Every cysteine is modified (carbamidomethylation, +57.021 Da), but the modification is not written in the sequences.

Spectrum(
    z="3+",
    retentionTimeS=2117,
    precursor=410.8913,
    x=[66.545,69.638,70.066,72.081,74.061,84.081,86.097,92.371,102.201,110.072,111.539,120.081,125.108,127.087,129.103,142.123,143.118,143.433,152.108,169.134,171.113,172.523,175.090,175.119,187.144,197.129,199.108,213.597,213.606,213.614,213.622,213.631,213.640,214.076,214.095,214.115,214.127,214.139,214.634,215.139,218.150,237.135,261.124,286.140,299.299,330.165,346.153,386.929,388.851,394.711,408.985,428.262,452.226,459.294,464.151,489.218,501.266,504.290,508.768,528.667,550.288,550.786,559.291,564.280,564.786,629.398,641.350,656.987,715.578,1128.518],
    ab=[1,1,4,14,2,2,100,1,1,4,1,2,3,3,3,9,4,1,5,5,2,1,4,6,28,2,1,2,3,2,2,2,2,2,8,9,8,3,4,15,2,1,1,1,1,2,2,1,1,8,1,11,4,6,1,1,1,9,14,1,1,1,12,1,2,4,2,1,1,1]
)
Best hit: LTLDFHSNKR (prob. 99%)
Modified residues: none; Elemental formula: C54H87N17O16; Mass error: +0.3 ppm; Bonds covered: 7 of 9; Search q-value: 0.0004; Protein's organism: Cryptococcus neoformans; Order taken from the database: S7-K9
Labelled peaks: 175.119 = y1; 504.290 = y4; 641.350 = y5; 394.711 = y6(2+); 452.226 = y7(2+); 508.768 = y8(2+); 559.291 = y9(2+); 215.139 = b2; 550.288 = y9-H2O(2+); 197.129 = b2-H2O; 187.144 = a2; 330.165 = internal-TLD; 74.061 = imm(T); 84.081 = imm(K-NH3); 86.097 = imm(L/I); 110.072 = imm(H); 120.081 = imm(F); 550.786 = y9-H2O(2+) M+1

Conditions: The sample originates from Cryptococcus neoformans VNI. The sample: strain: clinical isolate 2807 (VNI); material: cytoplasmic protein extract of yeast cells; medium: minimal medium. Proteins were proteolysed with trypsin. The instrument was Q Exactive HF.